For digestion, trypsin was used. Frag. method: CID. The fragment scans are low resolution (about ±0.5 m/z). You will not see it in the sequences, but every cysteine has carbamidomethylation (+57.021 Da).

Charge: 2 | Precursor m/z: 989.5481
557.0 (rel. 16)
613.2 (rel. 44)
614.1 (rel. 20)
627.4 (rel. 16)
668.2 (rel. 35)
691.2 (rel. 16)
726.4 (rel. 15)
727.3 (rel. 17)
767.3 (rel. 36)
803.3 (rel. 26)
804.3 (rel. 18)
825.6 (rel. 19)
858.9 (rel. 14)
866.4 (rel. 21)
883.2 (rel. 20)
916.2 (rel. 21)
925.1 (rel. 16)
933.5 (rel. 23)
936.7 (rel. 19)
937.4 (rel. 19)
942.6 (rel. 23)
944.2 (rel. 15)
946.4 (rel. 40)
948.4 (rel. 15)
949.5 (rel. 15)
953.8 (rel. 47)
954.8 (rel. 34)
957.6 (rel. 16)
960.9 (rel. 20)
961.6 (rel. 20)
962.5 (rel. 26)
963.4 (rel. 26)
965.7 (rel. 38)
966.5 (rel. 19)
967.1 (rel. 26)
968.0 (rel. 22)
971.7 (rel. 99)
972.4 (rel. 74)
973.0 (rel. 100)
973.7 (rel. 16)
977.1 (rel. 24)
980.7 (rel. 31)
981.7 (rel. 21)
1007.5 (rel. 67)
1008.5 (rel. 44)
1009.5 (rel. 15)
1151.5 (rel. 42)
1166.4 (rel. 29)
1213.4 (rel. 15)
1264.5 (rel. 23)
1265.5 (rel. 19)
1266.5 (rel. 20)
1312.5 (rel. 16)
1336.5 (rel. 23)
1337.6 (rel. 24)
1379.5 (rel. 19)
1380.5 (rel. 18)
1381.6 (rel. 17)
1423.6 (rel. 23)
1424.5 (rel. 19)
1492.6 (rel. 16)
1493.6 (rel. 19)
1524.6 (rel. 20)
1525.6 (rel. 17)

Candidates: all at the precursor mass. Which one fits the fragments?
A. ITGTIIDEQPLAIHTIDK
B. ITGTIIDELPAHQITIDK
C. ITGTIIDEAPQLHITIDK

A
Matched b and y ions by option: 11 for A, 8 for B and 9 for C.

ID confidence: secure
Fragment ions:
mz,ion
613.2,y5
614.1,y5 iso1
726.4,y6
803.3,y14^2+
971.7,b9
980.7,precursor-H2O^2+
1007.5,y9
1008.5,y9 iso1
1264.5,y11
1265.5,y11 iso1
1379.5,y12
1380.5,y12 iso1
1492.6,y13